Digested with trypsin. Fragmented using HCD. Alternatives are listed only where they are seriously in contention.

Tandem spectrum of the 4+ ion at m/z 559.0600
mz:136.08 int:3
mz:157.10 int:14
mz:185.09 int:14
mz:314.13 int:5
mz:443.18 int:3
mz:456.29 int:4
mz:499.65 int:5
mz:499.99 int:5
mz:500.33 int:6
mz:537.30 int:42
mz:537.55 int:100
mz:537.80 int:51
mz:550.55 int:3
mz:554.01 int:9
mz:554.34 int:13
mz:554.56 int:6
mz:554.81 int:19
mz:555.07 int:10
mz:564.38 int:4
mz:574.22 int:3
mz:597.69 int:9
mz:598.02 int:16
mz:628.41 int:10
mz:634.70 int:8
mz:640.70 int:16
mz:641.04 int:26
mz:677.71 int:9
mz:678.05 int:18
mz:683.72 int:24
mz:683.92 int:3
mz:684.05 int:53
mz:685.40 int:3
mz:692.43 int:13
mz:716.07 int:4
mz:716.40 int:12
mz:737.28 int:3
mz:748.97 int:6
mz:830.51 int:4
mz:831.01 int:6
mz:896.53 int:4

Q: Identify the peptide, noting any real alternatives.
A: SPEEMYIQQKVRVLLMLR 99%

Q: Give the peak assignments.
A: 500.33 [y(8)²⁺], 564.38 [y(9)²⁺], 628.41 [y(10)²⁺], 692.43 [y(11)²⁺], 748.97 [y(12)²⁺], 499.65 [y(12)³⁺], 830.51 [y(13)²⁺], 554.01 [y(13)³⁺], 597.69 [y(14)³⁺], 640.70 [y(15)³⁺], 683.72 [y(16)³⁺], 716.07 [y(17)³⁺], 537.30 [y(17)⁴⁺], 185.09 [b(2)], 314.13 [b(3)], 443.18 [b(4)], 574.22 [b(5)], 737.28 [b(6)], 683.92 [y(11)-NH3²⁺], 157.10 [a(2)], 554.56 [parent-H2O⁴⁺], 554.81 [parent-NH3⁴⁺], 136.08 [immonium Y], 499.99 [y(12)³⁺ isotope], 537.55 [y(17)⁴⁺ isotope], 537.80 [y(17)⁴⁺ 2nd isotope], 554.34 [y(13)³⁺ isotope], 598.02 [y(14)³⁺ isotope], 641.04 [y(15)³⁺ isotope], 684.05 [y(16)³⁺ isotope], 831.01 [y(13)²⁺ isotope]